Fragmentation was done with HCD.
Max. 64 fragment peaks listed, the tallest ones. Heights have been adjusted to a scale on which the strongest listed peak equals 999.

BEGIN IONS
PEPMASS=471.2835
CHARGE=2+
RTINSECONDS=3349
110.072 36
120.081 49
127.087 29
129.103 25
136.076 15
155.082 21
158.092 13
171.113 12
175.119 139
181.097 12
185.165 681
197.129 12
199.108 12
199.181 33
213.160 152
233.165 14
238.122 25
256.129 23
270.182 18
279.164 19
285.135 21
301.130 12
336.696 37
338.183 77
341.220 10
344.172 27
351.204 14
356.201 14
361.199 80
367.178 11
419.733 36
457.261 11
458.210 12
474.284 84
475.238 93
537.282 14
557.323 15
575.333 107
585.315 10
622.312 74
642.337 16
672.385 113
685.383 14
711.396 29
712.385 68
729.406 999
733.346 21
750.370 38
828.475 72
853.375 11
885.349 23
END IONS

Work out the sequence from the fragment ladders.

Charge 2+ and m/z 471.2835 put the neutral mass of the precursor at 940.552 Da.

y series | from C-terminus | start H2O + H+ (19.018):
y1 175.119: +156.101 = R
y2 361.199: +186.080 = W
y3 474.284: +113.085 = L/I
y4 575.333: +101.049 = T
y5 672.385: +97.052 = P
y6 729.406: +57.021 = G
y7 828.475: +99.069 = V
Gap between the last y ion and the whole peptide (MH+): 113.08 = L/I

b ions, from the N-terminus, starting at a proton (1.007):
b2 213.160: +212.153 = maybe L/I + V; order not shown
b3 270.182: +57.022 = G

Assigned peptide LVGPTLWR, theoretical mass 940.549 Da. The steps do not tell L from I, so the letters chosen there are not shown by the ladders.

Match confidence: high
What each peak is: 127.09 is int(GP-CO), 155.08 is int(GP), 158.09 is y1-NH3, 171.11 is int(PT-CO), 175.12 is y1, 181.10 is int(PT-H2O), 185.17 is a2, 199.11 is int(PT), 213.16 is b2, 256.13 is int(GPT), 270.18 is b3, 279.16 is y4-H2O²⁺, 336.70 is y5²⁺, 344.17 is y2-NH3, 356.20 is y6-H2O²⁺, 361.20 is y2, 457.26 is y3-NH3, 474.28 is y3, 557.32 is y4-H2O, 575.33 is y4, 672.39 is y5, 711.40 is y6-H2O, 712.39 is y6-NH3, 729.41 is y6, 828.48 is y7